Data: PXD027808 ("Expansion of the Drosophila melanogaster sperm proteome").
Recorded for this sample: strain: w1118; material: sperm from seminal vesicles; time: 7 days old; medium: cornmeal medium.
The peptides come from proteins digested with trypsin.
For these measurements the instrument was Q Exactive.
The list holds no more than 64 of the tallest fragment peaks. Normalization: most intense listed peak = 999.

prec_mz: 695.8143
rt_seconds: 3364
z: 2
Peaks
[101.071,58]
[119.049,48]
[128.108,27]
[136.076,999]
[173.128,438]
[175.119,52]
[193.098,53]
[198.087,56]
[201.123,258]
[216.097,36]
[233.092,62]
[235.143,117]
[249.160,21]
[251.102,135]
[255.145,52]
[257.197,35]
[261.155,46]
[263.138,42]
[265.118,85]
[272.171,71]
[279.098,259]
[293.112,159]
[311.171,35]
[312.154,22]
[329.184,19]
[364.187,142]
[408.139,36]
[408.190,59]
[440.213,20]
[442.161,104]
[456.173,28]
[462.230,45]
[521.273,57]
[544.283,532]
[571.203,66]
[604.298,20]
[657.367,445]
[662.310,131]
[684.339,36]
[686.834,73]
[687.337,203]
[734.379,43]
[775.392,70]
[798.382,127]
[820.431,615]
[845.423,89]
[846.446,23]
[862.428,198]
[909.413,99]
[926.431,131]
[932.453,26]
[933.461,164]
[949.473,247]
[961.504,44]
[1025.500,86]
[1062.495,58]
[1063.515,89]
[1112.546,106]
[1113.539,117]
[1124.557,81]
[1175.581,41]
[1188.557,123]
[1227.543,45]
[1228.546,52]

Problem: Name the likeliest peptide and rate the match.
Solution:
1. YDYEYLGNTPR	firm

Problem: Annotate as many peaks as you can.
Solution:
136.076 imm Y
175.119 y1+
198.087 int NT-H2O
216.097 int NT
251.102 a2+
255.145 y2-NH3+
265.118 int YE-CO
272.171 y2+
279.098 b2+
293.112 int YE
329.184 y6++
408.139 int DYE
442.161 b3+
456.173 int YEY
544.283 y5+
571.203 b4+
657.367 y6+
820.431 y7+
932.453 y8-NH3+
949.473 y8+
1112.546 y9+
Likely interfering peptide: TVYVQNYLM(ox)NK, 2+, precursor 694.85. Ions: b2+ 201.123, y2+ 261.155, b3+ 364.187, y3+ 408.190, y4+ 521.273, y5+ 684.339, y6+ 798.382